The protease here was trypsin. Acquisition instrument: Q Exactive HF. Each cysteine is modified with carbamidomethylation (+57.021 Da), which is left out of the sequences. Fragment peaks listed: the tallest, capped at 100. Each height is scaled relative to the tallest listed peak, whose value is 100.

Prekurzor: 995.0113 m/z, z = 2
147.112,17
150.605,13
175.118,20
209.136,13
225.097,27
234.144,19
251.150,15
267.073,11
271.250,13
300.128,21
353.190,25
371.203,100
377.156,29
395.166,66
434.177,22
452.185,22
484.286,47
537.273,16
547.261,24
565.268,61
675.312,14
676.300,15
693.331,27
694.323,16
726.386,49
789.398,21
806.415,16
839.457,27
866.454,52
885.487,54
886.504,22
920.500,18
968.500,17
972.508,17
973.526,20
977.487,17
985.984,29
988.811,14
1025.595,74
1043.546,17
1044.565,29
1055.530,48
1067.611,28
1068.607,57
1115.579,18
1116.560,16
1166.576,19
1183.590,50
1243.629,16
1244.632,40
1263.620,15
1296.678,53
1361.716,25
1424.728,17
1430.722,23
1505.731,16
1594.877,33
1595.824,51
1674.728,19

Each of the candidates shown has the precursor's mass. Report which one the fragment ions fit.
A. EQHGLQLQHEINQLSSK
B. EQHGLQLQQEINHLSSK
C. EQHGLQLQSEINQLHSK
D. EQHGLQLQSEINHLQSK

The answer is C. How many b and y ions match? 13 for A, 13 for B, 20 for C and 17 for D.

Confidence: 99%
Ion assignments:
  147.112 y1
  234.144 y2
  371.203 y3
  484.286 y4
  726.386 y6
  839.457 y7
  968.500 y8
  1055.530 y9
  1183.590 y10
  1296.678 y11
  1424.728 y12
  1594.877 y14
  866.454 y15(2+)
  395.166 b3
  452.185 b4
  565.268 b5
  693.331 b6
  806.415 b7
  1263.620 b11
  1505.731 b13
  353.190 y3-18
  1166.576 y10-17
  377.156 b3-18
  434.177 b4-18
  547.261 b5-18
  675.312 b6-18
  676.300 b6-17
  789.398 b7-17
  537.273 a5
  985.984 prec-18(2+)
  225.097 internal HS
  251.150 internal LH